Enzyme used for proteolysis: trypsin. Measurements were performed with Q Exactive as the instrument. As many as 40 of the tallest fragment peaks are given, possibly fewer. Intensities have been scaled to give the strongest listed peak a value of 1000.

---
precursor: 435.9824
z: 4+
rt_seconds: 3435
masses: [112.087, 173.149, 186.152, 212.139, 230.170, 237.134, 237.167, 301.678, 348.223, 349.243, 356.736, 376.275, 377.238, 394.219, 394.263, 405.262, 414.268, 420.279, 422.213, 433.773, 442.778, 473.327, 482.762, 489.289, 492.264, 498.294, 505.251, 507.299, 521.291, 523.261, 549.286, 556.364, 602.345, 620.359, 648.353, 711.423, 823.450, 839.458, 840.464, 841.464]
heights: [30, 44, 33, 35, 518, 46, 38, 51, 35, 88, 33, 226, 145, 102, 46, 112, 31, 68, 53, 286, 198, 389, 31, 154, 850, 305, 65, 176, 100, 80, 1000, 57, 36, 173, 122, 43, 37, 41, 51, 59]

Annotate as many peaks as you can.
y1+ (376.275) | y2+ (473.327) | y2++ (237.167) | y6++ (482.762) | b1+ (377.238) | b2+ (492.264) | b3+ (549.286) | b4+ (648.353) | y3-H3PO4+ (556.364) | y4-H3PO4++ (356.736) | y5-H3PO4++ (405.262) | y6-H3PO4++ (433.773) | y7-H3PO4++ (498.294) | a1+ (349.243) | a3+ (521.291) | a4+ (620.359) | imm(R-NH3) (112.087) | whole tag (230.170)

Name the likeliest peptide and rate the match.
[TMT6plex]-FDGVEGPRT[Phospho]PK[TMT6plex]
Probability: 99%

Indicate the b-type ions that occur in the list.
b1, b2, b3 and b4.